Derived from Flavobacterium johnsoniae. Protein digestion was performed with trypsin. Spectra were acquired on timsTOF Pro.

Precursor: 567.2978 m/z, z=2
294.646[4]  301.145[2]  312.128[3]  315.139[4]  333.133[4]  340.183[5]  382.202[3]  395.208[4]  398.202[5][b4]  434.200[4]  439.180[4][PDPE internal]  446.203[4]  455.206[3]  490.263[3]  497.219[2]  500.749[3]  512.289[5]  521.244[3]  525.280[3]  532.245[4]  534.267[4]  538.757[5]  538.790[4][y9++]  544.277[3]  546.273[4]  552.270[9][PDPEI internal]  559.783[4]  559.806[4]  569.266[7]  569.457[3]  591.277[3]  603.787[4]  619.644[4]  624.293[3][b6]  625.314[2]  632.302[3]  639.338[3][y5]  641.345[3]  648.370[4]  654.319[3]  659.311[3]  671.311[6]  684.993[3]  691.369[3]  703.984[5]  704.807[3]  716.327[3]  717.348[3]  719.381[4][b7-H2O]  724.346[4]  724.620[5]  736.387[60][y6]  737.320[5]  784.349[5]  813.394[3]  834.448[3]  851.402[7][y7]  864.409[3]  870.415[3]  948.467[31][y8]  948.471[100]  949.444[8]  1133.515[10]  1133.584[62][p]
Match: GKPDPEIYSK (prob. 99%)
Elemental formula: C51H80N12O17 | Monoisotopic mass: 1132.5764 Da | Share of listed intensity explained: 39% | Bond coverage: 6 of 9 | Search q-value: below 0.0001 | Source protein: HAD-superfamily hydrolase, subfamily IA, variant 3 (Fjoh_0350, A5FN28) | Protein positions: 143-152 | Stretches of unproven order: I7-K10